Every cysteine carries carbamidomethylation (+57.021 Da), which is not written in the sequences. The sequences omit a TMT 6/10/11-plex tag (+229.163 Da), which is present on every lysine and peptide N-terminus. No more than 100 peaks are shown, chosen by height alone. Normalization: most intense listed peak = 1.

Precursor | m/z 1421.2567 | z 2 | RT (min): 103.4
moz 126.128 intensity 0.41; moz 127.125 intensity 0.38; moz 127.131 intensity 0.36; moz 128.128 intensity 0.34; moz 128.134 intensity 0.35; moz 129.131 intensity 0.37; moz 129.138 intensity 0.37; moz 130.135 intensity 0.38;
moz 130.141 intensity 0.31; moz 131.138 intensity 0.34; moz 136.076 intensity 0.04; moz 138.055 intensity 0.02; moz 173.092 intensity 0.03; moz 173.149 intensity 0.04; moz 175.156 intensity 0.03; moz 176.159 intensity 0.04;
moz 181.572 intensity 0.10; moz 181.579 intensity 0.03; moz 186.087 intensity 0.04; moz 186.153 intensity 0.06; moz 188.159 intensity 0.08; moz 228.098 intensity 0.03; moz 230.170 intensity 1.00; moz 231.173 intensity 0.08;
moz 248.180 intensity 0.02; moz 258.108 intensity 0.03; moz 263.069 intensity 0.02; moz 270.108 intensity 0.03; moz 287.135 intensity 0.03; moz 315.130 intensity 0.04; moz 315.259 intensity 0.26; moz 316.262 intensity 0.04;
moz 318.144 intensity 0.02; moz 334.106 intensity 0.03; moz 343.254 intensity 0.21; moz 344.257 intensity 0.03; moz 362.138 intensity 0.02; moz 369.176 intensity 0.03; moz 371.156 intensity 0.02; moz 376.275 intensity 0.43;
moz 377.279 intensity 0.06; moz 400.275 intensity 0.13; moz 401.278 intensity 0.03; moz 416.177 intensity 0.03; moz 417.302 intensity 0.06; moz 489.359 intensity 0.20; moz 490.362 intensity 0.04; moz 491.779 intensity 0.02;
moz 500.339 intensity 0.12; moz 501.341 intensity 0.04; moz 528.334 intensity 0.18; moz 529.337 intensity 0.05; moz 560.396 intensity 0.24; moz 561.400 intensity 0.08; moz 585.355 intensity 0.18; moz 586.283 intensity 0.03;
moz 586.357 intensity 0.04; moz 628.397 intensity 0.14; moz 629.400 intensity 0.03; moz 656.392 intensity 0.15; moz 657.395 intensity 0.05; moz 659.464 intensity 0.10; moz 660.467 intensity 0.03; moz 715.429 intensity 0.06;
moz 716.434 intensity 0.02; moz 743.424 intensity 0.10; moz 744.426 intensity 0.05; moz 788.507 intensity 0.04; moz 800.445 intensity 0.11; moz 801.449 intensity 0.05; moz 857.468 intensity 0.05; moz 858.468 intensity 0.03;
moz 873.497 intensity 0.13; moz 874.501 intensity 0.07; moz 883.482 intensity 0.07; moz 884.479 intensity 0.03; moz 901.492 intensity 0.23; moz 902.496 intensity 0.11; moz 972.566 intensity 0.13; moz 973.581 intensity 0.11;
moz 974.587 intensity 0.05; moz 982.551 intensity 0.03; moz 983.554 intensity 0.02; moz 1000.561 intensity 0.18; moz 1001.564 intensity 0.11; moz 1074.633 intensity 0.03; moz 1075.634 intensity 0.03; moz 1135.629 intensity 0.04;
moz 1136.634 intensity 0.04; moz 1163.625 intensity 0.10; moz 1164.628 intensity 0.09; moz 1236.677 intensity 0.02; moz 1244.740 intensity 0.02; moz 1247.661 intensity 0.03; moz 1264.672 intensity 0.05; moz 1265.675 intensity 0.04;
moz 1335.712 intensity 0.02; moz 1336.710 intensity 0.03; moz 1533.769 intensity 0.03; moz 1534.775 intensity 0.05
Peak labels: 230.170 (whole tag), 376.275 (y1), 126.128 (reporter), 127.125 (reporter), 130.135 (reporter), 129.138 (reporter), 129.131 (reporter), 127.131 (reporter), 128.134 (reporter), 128.128 (reporter), 131.138 (reporter), 130.141 (reporter), 315.259 (a1), 560.396 (y3), 901.492 (b8), 343.254 (b1), 489.359 (y2), 1000.561 (b9), 585.355 (b4), 528.334 (b3), 656.392 (b5), 628.397 (a5), 873.497 (a8), 400.275 (b2), 972.566 (a9), 500.339 (a3), 902.496 (b8+i), 1001.564 (b9+i), 800.445 (b7), 743.424 (b6), 659.464 (y4), 1163.625 (b10), 1164.628 (b10+i), 561.400 (y3+i), 231.173 (whole tag+i), 883.482 (b8-18), 874.501 (a8+i), 377.279 (y1+i), 715.429 (a6), 529.337 (b3+i), 744.426 (b6+i), 801.449 (b7+i), 1264.672 (b11), 657.395 (b5+i), 1534.775 (b14-64+i), 1136.634 (a10+i), 501.341 (a3+i), 316.262 (a1+i), 788.507 (y5), 1265.675 (b11+i), 586.357 (b4+i), 1135.629 (a10), 315.130 (int. GQE), 186.087 (int. GQ), 490.362 (y2+i), 136.076 (Imm-Y), 982.551 (b9-18), 1074.633 (y8), 287.135 (int. TGQ), 629.400 (a5+i), 334.106 (int. AM[Oxidation]D), 173.092 (int. TA), 401.278 (b2+i), 884.479 (b8-18+i), 660.467 (y4+i), 344.257 (b1+i), 1533.769 (b14-64), 258.108 (int. QE), 1336.710 (b12+i), 416.177 (int. TGQE), 1075.634 (y8+i), 263.069 (int. M[Oxidation]D), 362.138 (int. M[Oxidation]DV), 1244.740 (y10), 983.554 (b9-18+i), 1236.677 (a11), 1335.712 (b12), 716.434 (a6+i)
Leading candidate: IGQGASGTVYTAM[Oxidation]DVATGQEVAIK (prob. 99%)
Calculated mass: 2840.4996 Da
Mass error: -0.2 ppm
Intensity explained: 91%
Cleavages seen: 19 of 23
Species: Mus musculus
Stretches of unproven order: M13-D14, V15-A16, T17-Q19

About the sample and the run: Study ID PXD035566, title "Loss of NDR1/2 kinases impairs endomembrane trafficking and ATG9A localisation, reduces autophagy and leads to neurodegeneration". The specimen is from Mus musculus. Proteolysis was carried out with trypsin. Instrument: Orbitrap Eclipse; fragmentation: HCD.